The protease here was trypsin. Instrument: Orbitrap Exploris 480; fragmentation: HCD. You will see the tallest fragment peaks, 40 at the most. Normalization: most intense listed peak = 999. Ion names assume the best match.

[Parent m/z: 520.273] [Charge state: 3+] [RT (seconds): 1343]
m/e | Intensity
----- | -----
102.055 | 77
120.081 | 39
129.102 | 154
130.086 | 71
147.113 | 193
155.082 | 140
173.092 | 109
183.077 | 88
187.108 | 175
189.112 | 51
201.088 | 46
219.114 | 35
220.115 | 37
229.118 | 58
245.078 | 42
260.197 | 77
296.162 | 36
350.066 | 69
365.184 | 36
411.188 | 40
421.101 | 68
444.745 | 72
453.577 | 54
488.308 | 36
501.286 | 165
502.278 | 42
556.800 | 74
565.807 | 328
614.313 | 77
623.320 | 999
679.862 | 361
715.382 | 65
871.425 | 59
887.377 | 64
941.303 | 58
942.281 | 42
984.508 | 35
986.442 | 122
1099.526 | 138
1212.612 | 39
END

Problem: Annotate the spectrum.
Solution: 623.320 = y10(2+), 679.862 = y11(2+), 565.807 = y9(2+), 147.113 = y1, 501.286 = y8(2+), 129.102 = y1-H2O, 173.092 = a2, 183.077 = b2-H2O, 102.055 = a1, 260.197 = y2, 614.313 = y10-H2O(2+), 556.800 = y9-H2O(2+), 444.745 = y7(2+), 130.086 = y1-NH3, 715.382 = y12(2+), 229.118 = internal LD, 453.577 = y11(3+), 201.088 = b2, 245.078 = internal DE, 411.188 = b4-H2O, 488.308 = y4, 296.162 = b3-H2O

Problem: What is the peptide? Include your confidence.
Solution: EALDELERDEVIK
Reliability: confident, 99%